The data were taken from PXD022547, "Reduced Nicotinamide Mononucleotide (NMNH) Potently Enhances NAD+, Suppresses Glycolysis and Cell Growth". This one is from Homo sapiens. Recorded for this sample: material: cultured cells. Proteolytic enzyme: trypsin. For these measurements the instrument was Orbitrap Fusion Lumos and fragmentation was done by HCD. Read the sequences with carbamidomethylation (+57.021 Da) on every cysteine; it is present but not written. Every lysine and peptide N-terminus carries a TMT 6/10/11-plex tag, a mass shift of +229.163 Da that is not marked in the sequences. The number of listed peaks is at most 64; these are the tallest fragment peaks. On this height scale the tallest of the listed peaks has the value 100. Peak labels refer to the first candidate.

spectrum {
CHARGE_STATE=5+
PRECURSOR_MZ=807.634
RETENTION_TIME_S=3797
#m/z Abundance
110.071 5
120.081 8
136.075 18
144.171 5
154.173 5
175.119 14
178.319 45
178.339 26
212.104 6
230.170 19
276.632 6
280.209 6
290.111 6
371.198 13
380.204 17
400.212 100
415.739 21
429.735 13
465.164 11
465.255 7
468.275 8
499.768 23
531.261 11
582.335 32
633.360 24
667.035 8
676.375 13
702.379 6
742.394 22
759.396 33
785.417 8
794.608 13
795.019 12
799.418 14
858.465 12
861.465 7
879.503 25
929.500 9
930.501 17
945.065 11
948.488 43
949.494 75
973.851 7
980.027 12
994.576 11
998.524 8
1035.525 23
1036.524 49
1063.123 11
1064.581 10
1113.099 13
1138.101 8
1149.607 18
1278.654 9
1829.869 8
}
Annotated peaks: y1 = 175.12, y6 = 582.34, y9 = 879.50, y11 = 1064.58, y17++ = 945.07, y19++ = 1063.12, y27+++ = 973.85, b2 = 468.28, b4 = 702.38, b5 = 759.40, b5++ = 380.20, b6 = 858.47, b6++ = 429.74, b7 = 929.50, b7++ = 465.26, b5-H2O++ = 371.20, b8-H2O = 998.52, b8-H2O++ = 499.77, int(PGG) = 212.10, imm. H = 110.07, imm. F = 120.08, whole tag = 230.17
Proposed sequence: HTFSGVASVESSSGEAFHVGKTPIVGQPSIPGGPVR
Posterior probability: 90%
Molecular formula: C174[13C]8H287N47[15N]2O54; Share of listed intensity explained: 31%; Backbone bonds with an ion: 12 of 35; Source protein: Alpha-2-HS-glycoprotein (AHSG, P12763); Observed mass: 4033.134 Da; Stretches of unproven order: H1-T2, F3-S4, S8-V9, E10-F17, H18-V19, G20-V25, G26-Q27, P28-I30, P31-V35